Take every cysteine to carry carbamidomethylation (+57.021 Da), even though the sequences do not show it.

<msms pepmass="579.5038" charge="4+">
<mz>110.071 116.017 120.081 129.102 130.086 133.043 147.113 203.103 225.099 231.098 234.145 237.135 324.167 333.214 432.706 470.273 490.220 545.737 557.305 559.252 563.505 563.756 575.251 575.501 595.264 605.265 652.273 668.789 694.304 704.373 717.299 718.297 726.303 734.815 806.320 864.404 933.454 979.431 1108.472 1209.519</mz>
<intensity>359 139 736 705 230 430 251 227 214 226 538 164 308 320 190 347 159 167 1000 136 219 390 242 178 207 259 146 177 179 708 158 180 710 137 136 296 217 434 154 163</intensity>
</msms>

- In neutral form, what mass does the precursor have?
  That works out to 2313.986 Da: (m/z − 1.00728) × 4.

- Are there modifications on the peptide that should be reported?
  Reportable modification: yes; oxidation on M1.

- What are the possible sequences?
  M(+15.99)DNKKENTETEDCFSHVSK
Match probability: 0.99

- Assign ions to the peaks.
  110.071 = immonium H; 120.081 = immonium F; 129.102 = y1-H2O; 130.086 = y1-NH3; 133.043 = immonium C(cam); 147.113 = y1; 203.103 = int(TE-CO); 225.099 = int(SH); 231.098 = int(TE); 234.145 = y2; 237.135 = int(HV); 324.167 = int(SHV); 333.214 = y3; 432.706 = y7^2; 470.273 = y4; 490.220 = y8^2; 545.737 = y9-H2O^2; 557.305 = y5; 563.505 = prec-CH4SO^4; 563.756 = prec-CH4SO^4+i; 575.251 = prec-NH3^4; 575.501 = prec-NH3^4+i; 595.264 = b10-H2O^2; 605.265 = y10^2; 668.789 = b11^2; 704.373 = y6; 717.299 = b12-H2O^2; 726.303 = b12^2; 806.320 = b13^2; 864.404 = y7; 979.431 = y8; 1108.472 = y9; 1209.519 = y10

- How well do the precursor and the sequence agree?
  Since the calculated m/z is 579.5033, the error works out to +0.8 ppm.